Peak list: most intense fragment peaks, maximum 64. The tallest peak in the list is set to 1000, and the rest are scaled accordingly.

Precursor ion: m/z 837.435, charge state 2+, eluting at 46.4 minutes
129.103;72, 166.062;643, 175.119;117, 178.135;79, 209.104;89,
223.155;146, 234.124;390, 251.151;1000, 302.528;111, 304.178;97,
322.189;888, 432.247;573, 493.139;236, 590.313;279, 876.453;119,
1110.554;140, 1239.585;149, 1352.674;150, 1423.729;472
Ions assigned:
y13	1352.674
y14 +A	1423.729
b2 +LH	251.151
b3 +A	322.189
y1-H2O	129.103
b3-H2O	304.178
b12-H2O	1239.585
a2	223.155
int. HA	209.104
Likeliest peptide: LHAGTEETFTGIRGGK (toss-up)

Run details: Source organism: Microbacterium sp. Proteins were cut into peptides with trypsin. Measured on Q Exactive HF.